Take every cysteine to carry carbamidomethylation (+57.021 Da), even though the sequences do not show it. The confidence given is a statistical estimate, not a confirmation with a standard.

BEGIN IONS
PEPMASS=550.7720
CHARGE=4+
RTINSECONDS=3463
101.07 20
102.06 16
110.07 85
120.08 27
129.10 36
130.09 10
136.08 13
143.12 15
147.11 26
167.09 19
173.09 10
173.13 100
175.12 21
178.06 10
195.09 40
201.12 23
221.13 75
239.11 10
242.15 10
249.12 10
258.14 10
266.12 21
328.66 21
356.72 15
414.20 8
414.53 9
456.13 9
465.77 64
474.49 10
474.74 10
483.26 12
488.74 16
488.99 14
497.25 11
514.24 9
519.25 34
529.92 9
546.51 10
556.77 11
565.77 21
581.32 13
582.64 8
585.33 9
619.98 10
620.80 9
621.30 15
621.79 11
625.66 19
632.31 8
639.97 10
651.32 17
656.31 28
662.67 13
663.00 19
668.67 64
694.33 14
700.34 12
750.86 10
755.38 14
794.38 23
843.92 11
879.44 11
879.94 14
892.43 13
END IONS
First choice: TFGHAVSLEQHTHVHSQER
Est. probability: 99%
Formula: C94H142N32O30; Calculated monoisotopic mass: 2199.0570 Da; Precursor mass error: +0.9 ppm; From protein: Zinc finger protein Gfi-1b (GFI1B, Q5VTD9); Protein positions: 200-218; Measured neutral mass: 2199.059 Da; Order taken from the database: T1-F2, L8-Q10, S16-E18
Assigned peaks:
imm(Q): 101.07
imm(E): 102.06
imm(H): 110.07
imm(F): 120.08
GH-28 internal: 167.09
SL-28 internal: 173.13
y1: 175.12
GH internal: 195.09
SL internal: 201.12
a2: 221.13
HT internal: 239.11
b2: 249.12
AVS internal: 258.14
QH internal: 266.12
y5(2+): 328.66
y16(4+): 474.49
y16(4+) iso1: 474.74
y17(4+): 488.74
y17(4+) iso1: 488.99
y8(2+): 497.25
b5: 514.24
y4: 519.25
y13(3+): 529.92
p-17(4+): 546.51
y9-18(2+): 556.77
y9(2+): 565.77
y10-18(2+): 620.80
y10-17(2+): 621.30
y16(3+): 632.31
y17(3+): 651.32
y5: 656.31
b7: 700.34
y12(2+): 750.86
y6: 755.38
y13(2+): 794.38
y14(2+): 843.92
y15(2+): 879.44
y15(2+) iso1: 879.94
y7: 892.43

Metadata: Sampled organism(s): Homo sapiens. Sample conditions: strain: primary erythroid progenitor (CFU-E) cells; material: whole cell lysate; clinical group: healthy donor; treatment: unstimulated, growth factor deprived; method: label-free LC-MS/MS, Q Exactive. The digest was prepared with trypsin. Fragmentation | HCD.